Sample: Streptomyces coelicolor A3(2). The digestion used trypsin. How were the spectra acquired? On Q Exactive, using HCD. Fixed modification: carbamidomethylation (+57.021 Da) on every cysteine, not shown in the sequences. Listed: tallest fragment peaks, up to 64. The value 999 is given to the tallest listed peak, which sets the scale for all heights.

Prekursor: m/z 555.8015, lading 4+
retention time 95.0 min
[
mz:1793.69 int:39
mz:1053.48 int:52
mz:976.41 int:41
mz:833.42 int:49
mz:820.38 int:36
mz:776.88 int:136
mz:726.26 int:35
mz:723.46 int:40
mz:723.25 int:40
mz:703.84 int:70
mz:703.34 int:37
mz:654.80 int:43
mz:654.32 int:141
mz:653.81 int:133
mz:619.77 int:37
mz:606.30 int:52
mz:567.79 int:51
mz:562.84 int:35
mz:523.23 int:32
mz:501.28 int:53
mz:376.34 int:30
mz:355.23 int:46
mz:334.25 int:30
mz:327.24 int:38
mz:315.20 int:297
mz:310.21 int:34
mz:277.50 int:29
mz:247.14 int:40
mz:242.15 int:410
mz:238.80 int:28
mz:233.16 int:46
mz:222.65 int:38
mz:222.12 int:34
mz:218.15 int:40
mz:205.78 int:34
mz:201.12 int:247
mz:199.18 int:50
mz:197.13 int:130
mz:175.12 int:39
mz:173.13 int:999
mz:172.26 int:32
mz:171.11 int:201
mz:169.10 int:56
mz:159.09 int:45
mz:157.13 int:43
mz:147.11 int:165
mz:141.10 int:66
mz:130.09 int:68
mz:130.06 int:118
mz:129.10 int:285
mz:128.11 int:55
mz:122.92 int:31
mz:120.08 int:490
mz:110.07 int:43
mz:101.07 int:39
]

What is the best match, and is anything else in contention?
SLIGALLFVGDGHRGPEWPAK, secure

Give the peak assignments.
147.11 [y1], 218.15 [y2], 315.20 [y3], 501.28 [y4], 567.79 [y10 2+], 653.81 [y12 2+], 703.34 [y13 2+], 776.88 [y14 2+], 833.42 [y15 2+], 201.12 [b2], 129.10 [y1-H2O], 130.09 [y1-NH3], 173.13 [a2], 141.10 [internal PA-CO], 169.10 [internal PA], 171.11 [internal IG], 242.15 [internal IGA], 247.14 [internal FV], 355.23 [internal LIGA], 110.07 [H immonium], 120.08 [F immonium], 159.09 [W immonium], 654.32 [y12 2+ isotope]

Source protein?
tRNA pseudouridine synthase A (truA, O86776), residues 213 to 233.